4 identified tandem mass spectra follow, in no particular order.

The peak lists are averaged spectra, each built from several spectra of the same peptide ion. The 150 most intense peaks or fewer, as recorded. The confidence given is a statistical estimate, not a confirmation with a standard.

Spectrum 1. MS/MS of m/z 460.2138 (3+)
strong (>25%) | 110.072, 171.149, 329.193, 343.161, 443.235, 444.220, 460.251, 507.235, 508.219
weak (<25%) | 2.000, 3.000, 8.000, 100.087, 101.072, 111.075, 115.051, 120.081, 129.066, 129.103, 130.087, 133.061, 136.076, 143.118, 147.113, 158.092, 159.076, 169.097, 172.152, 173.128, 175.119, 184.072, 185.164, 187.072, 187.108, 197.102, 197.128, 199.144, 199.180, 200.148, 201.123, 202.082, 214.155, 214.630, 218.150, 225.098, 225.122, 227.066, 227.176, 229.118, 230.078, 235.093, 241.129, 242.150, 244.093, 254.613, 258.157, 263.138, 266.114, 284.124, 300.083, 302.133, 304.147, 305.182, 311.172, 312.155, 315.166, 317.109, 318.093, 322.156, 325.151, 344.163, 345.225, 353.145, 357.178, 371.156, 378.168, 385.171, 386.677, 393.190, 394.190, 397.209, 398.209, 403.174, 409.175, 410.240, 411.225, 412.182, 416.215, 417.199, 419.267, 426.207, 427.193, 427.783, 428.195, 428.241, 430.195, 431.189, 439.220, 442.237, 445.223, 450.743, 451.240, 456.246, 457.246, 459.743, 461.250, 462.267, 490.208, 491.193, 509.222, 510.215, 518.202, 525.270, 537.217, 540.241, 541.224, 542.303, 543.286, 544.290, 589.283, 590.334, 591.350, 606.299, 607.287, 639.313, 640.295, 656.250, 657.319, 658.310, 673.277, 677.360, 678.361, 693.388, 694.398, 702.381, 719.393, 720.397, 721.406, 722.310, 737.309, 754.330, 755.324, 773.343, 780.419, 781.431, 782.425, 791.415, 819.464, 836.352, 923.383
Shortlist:
1. VDQLSNDVN(deam)AM(ox)R | confident, 98%
Annotation: 101.072 = immonium Q, 158.092 = y1-NH3+, 175.119 = y1+, 187.108 = a2+, 197.102 = y3++, 254.613 = y4++, 258.157 = y2-CH4SO+, 304.147 = y5++, 315.166 = a3+, 317.109 = internal SND, 322.156 = y2+, 325.151 = b3-H2O+, 329.193 = y3-CH4SO+, 343.161 = b3+, 344.163 = b3+ 13C, 353.145 = y6-NH3++, 357.178 = internal DQL, 393.190 = y3+, 394.190 = y3+ 13C, 427.193 = y11+++, 430.195 = internal LSND, 439.220 = b4-NH3+, 444.220 = y4-CH4SO+, 445.223 = y4-CH4SO+ 13C, 456.246 = b4+, 457.246 = b4+ 13C, 490.208 = y4-H2O+, 491.193 = y4-NH3+, 508.219 = y4+, 509.222 = y4+ 13C, 525.270 = b5-H2O+, 543.286 = y5-CH4SO+, 544.290 = y5-CH4SO+ 13C, 607.287 = y5+, 639.313 = b6-H2O+, 657.319 = b6+, 658.310 = y6-CH4SO+, 722.310 = y6+, 754.330 = b7-H2O+, 755.324 = b7-NH3+, 836.352 = y7+, 923.383 = y8+

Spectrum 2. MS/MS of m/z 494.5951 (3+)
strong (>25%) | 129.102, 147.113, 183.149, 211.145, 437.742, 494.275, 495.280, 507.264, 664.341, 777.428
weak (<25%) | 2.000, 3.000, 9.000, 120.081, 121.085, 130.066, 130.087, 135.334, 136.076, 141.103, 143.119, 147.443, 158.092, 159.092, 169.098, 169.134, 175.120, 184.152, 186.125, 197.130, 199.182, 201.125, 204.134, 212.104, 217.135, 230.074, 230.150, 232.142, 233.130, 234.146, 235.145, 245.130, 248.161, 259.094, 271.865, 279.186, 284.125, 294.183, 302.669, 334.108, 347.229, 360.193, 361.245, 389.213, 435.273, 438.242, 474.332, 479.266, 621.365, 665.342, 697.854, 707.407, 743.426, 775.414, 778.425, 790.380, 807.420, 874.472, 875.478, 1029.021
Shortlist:
1. VPYFPADAM(ox)LITK | confident, 99%
Annotation: 120.081 = immonium F, 121.085 = immonium F 13C, 129.102 = y1-H2O+, 130.087 = y1-NH3+, 136.076 = immonium Y, 147.113 = y1+, 169.134 = a2+, 197.130 = b2+, 230.150 = y2-H2O+, 248.161 = y2+, 284.125 = internal PAD, 334.108 = internal DAM(ox), 360.193 = b3+, 361.245 = y3+, 474.332 = y4+, 479.266 = a4+, 507.264 = b4+, 621.365 = y5+, 743.426 = y7-CH4SO+, 790.380 = b7+

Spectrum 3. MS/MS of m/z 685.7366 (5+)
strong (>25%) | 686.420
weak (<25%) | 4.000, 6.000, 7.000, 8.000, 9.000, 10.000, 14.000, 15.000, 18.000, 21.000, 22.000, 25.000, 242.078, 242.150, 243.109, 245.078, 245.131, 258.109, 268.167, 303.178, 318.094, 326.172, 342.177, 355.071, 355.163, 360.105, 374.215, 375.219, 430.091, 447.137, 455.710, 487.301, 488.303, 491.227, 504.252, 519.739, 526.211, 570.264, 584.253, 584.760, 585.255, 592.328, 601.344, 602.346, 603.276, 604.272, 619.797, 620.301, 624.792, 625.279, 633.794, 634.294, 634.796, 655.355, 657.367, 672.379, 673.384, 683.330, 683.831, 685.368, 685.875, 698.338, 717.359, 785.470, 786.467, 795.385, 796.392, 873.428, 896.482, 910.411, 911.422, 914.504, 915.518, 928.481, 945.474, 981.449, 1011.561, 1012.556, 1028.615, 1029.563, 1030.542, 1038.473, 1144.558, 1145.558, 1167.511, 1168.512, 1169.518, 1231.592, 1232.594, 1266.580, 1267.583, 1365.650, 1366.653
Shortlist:
1. VC(cam)HEVGLDAGEVVIGSDIETLSDDELANLAQR | confident, 99%
Annotation: 245.078 = internal DE, 258.109 = internal AGE, 303.178 = y2+, 318.094 = internal SDD, 360.105 = internal DDE, 374.215 = y3+, 375.219 = y3+ 13C, 447.137 = internal SDDE, 455.710 = b8++, 487.301 = y4+, 488.303 = y4+ 13C, 491.227 = b9++, 519.739 = b10++, 526.211 = b4+, 584.253 = b11++, 584.760 = b11++ 13C, 585.255 = b11++ 13C2, 601.344 = y5+, 602.346 = y5+ 13C, 624.792 = b12-H2O++, 625.279 = b5+, 633.794 = b12++, 634.294 = b12++ 13C, 634.796 = b12++ 13C2, 655.355 = y6-NH3+, 672.379 = y6+, 673.384 = y6+ 13C, 683.330 = b13++, 683.831 = b13++ 13C, 785.470 = y7+, 786.467 = y7+ 13C, 795.385 = b7+, 796.392 = b7+ 13C, 910.411 = b8+, 911.422 = b8+ 13C, 914.504 = y8+, 945.474 = y17++, 981.449 = b9+, 1038.473 = b10+, 1144.558 = y10+, 1145.558 = y10+ 13C, 1167.511 = b11+, 1168.512 = b11+ 13C, 1169.518 = b11+ 13C2, 1231.592 = y11+, 1232.594 = y11+ 13C, 1266.580 = b12+, 1267.583 = b12+ 13C, 1365.650 = b13+, 1366.653 = b13+ 13C

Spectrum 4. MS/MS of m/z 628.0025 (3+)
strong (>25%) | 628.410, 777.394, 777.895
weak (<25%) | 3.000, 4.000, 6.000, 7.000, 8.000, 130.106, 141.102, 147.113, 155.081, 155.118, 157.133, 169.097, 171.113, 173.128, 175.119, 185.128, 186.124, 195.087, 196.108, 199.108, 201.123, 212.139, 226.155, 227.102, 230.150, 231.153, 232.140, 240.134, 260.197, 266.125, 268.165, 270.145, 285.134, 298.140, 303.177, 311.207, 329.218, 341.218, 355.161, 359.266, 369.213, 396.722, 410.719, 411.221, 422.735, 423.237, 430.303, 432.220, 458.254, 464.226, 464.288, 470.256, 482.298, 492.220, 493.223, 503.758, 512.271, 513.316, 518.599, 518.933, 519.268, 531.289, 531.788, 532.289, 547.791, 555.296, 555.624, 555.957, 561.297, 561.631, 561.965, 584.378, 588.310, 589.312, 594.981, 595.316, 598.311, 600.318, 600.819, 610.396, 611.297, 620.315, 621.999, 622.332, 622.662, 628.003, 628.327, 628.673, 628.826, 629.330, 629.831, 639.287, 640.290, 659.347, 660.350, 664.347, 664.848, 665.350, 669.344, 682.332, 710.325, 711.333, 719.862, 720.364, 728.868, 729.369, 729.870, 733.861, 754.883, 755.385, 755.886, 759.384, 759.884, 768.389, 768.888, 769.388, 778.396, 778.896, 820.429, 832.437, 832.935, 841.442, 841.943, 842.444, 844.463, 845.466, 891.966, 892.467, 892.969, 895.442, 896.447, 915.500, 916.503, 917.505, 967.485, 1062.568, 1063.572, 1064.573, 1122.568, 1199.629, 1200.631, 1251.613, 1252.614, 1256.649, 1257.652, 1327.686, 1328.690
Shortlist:
1. VTKPEAGHFAKAGVEAGRG | confident, 98%
Annotation: 173.128 = a2+, 195.087 = internal GH, 199.108 = internal PE-CO, 201.123 = b2+, 212.139 = internal TK-H2O, 226.155 = internal KP, 227.102 = internal PE, 230.150 = internal TK, 231.153 = internal TK 13C, 232.140 = y2+, 266.125 = internal AGH, 285.134 = internal HF, 298.140 = internal PEA, 311.207 = b3-H2O+, 329.218 = b3+, 355.161 = internal PEAG, 410.719 = b8++, 411.221 = b8++ 13C, 422.735 = y9++, 423.237 = y9++ 13C, 458.254 = y10++, 492.220 = internal PEAGH, 493.223 = internal PEAGH 13C, 518.599 = y16+++, 518.933 = y16+++ 13C, 519.268 = y16+++ 13C2, 531.788 = y11++, 532.289 = y11++ 13C, 561.297 = y17+++, 561.631 = y17+++ 13C, 561.965 = y17+++ 13C2, 588.310 = y6+, 589.312 = y6+ 13C, 594.981 = y18+++, 595.316 = y18+++ 13C, 600.318 = y12++, 600.819 = y12++ 13C, 620.315 = y13-NH3++, 621.999 = p-H2O+++, 622.332 = p-NH3+++, 622.662 = p-NH3+++ 13C, 628.003 = p+++, 628.327 = p+++ 13C, 639.287 = internal PEAGHF, 640.290 = internal PEAGHF 13C, 664.347 = y14++, 664.848 = y14++ 13C, 665.350 = y14++ 13C2, 719.862 = y15-H2O++, 720.364 = y15-H2O++ 13C, 728.868 = y15++, 729.369 = y15++ 13C, 729.870 = y15++ 13C2, 768.389 = y16-H2O++, 768.888 = y16-H2O++ 13C, 769.388 = y16-H2O++ 13C2, 777.394 = y16++, 777.895 = y16++ 13C, 778.396 = y16++ 13C2, 778.896 = y16++ 13C3, 820.429 = b8+, 832.437 = y17-H2O++, 832.935 = y17-NH3++, 841.442 = y17++, 841.943 = y17++ 13C, 842.444 = y17++ 13C2, 844.463 = y9+, 845.466 = y9+ 13C, 891.966 = y18++, 892.467 = y18++ 13C, 892.969 = y18++ 13C2, 915.500 = y10+, 916.503 = y10+ 13C, 917.505 = y10+ 13C2, 1062.568 = y11+, 1063.572 = y11+ 13C, 1064.573 = y11+ 13C2, 1199.629 = y12+, 1200.631 = y12+ 13C, 1256.649 = y13+, 1257.652 = y13+ 13C, 1327.686 = y14+, 1328.690 = y14+ 13C

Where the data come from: Sample from Escherichia coli. Fragmentation technique: HCD.